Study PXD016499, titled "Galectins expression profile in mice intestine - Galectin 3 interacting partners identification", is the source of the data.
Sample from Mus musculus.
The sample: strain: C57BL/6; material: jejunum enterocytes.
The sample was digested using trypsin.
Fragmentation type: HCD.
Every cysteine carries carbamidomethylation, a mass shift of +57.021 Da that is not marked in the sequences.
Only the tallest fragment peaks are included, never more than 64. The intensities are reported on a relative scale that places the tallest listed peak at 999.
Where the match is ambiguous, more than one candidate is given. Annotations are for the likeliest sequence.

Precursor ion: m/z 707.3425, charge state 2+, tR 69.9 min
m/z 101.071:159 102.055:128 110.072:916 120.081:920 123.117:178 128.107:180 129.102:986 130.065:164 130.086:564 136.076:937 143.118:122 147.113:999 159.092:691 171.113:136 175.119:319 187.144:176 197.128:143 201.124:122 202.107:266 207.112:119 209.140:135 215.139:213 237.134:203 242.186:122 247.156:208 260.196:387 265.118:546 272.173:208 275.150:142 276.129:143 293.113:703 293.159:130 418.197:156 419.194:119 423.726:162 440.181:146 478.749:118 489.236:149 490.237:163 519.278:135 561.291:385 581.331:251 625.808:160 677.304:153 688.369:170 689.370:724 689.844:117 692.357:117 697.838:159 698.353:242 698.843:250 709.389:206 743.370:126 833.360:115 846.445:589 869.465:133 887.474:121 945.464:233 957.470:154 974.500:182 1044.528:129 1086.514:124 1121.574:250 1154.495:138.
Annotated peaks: 147.113 = y1 +K | 260.196 = y2 +L | 581.331 = y5 +SSF | 709.389 = y6 +Q | 846.445 = y7 +H | 423.726 = y7++ | 974.500 = y8 +Q | 1121.574 = y9 +F | 561.291 = y9++ | 625.808 = y10++ +E | 293.113 = b2 +YE | 440.181 = b3 +F | 833.360 = b6 +QHQ | 1154.495 = b9 +SSF | 129.102 = y1-H2O | 130.086 = y1-NH3 | 242.186 = y2-H2O | 692.357 = y6-NH3 | 957.470 = y8-NH3 | 478.749 = y8-H2O++ | 265.118 = a2 | 101.071 = immonium Q | 102.055 = immonium E | 110.072 = immonium H | 120.081 = immonium F | 136.076 = immonium Y
Match: YEFQHQSSFLK (99%)
Chemical formula: C66H92N16O19
Calculated monoisotopic mass: 1412.6725 Da
Backbone bonds with an ion: 8 of 10
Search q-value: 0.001
Species: Mus musculus
Observed mass: 1412.670 Da
Termini: one end was not made by the enzyme